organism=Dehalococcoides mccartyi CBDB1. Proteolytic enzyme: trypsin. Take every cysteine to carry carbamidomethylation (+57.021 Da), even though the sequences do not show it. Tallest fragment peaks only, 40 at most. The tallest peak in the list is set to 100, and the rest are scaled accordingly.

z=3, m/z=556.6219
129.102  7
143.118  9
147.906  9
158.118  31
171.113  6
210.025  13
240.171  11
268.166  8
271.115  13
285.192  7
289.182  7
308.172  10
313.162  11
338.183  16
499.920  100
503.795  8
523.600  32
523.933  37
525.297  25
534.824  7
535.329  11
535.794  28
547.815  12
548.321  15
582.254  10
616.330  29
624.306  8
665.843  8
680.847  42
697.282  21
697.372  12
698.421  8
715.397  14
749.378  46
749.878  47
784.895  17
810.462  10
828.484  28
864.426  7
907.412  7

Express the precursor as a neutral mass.
1666.844 Da, obtained as 3 × (m/z − 1.00728).

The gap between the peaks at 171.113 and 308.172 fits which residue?
It works out to 137.059, which fits histidine (H) (residue mass 137.059).

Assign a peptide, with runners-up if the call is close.
- VAHLRPSPLDDEYR	confident

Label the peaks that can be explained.
499.920 y12+++; 749.878 y12++ isotope; 749.378 y12++; 680.847 y11++; 523.933 y13+++ isotope; 523.600 y13+++; 697.282 y5; 784.895 y13++; 338.183 y2; 582.254 y4; 308.172 b3; 143.118 a2; 665.843 b12++; 624.306 y10++; 289.182 b5++; 907.412 y7; 171.113 b2